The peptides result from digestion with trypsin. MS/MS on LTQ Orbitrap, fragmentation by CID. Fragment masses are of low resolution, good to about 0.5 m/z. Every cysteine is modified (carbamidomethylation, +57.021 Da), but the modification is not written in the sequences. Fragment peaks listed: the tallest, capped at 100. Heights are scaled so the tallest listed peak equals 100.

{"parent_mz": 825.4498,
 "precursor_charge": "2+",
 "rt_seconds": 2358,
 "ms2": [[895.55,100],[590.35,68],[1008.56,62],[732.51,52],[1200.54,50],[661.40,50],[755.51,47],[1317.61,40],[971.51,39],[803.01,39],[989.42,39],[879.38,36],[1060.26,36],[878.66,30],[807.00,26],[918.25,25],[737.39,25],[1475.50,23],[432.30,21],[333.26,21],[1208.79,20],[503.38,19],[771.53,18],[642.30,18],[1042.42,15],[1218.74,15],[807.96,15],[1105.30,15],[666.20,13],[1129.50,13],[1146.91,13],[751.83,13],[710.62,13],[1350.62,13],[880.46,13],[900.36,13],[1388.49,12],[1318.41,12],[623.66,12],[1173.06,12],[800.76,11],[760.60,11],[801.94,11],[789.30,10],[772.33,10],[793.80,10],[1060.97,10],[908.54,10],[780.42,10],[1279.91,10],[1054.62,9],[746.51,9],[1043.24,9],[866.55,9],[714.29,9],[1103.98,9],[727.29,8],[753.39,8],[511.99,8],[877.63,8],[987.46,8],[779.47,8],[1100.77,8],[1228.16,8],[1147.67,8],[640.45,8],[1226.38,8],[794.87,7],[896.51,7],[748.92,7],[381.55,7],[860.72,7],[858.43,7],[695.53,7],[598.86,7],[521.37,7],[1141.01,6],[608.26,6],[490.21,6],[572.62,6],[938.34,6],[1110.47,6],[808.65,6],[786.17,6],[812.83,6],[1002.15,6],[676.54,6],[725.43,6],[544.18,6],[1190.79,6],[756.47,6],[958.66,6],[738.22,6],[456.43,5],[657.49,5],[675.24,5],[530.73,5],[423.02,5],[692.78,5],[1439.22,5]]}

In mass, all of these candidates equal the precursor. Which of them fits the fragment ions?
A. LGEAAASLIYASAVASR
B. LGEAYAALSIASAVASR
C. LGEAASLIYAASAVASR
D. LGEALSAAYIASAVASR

LGEAASLIYAASAVASR (C).

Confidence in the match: 99%
Peak labels: y3 (333.26) | y4 (432.30) | y5 (503.38) | y6 (590.35) | y7 (661.40) | y8 (732.51) | y9 (895.55) | y10 (1008.56) | y12 (1208.79) | y13 (1279.91) | y13++ (640.45) | y14 (1350.62) | b7 (642.30) | b8 (755.51) | b10 (989.42) | b13 (1218.74) | b14 (1317.61) | b8-H2O (737.39) | b9-H2O (900.36) | b10-H2O (971.51) | b12-H2O (1129.50) | b8-H2O M+1 (738.22) | b8 M+1 (756.47) | y9 M+1 (896.51) | b14 M+1 (1318.41)